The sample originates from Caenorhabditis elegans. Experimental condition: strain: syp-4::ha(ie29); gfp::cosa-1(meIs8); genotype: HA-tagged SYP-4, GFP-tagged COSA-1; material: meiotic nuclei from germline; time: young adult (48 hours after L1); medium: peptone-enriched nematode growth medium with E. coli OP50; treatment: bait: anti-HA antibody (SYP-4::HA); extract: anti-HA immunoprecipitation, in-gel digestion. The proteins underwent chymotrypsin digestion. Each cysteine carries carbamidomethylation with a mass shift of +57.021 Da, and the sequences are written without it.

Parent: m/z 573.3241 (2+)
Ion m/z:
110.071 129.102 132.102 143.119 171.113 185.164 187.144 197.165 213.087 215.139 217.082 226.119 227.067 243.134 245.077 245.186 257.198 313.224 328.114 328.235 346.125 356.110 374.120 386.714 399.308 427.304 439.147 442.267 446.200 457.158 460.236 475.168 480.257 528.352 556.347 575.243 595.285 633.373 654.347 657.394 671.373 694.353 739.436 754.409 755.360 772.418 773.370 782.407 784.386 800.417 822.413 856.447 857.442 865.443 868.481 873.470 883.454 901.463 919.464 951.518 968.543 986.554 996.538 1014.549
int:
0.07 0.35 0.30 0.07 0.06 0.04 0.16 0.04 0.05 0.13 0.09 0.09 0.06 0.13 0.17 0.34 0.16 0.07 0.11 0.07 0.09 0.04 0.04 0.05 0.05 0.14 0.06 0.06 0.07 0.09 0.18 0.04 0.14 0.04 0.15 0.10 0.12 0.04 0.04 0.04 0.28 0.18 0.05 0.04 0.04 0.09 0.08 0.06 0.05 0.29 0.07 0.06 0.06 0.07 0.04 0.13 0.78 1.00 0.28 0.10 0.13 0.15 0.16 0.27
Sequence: KKAVEDETLL, 0.99
Molecular formula: C50H88N12O18 | Monoisotopic mass: 1144.6340 Da | Precursor mass error: -0.3 ppm | Cleavages seen: 8 of 9 | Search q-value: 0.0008 | Protein's organism: Caenorhabditis elegans | Measured neutral mass: 1144.634 Da
Fragment matches: 901.463 b8, 883.454 b8-H2O, 245.186 y2, 132.102 y1, 800.417 b7, 671.373 b6, 1014.549 b9, 245.077 internal ED, 187.144 internal TL-CO, 257.198 b2, 996.538 b9-H2O, 556.347 b5, 986.554 a9, 427.304 b4, 215.139 internal TL, 873.470 a8, 328.114 internal DET-H2O, 346.125 internal DET, 772.418 a7, 217.082 internal ED-CO, 143.119 internal AV-CO, 328.235 b3, 227.067 internal ED-H2O, 171.113 internal AV, 782.407 b7-H2O, 399.308 a4, 654.347 b6-NH3, 528.352 a5, 356.110 internal EDE-H2O, 475.168 internal EDET, 374.120 internal EDE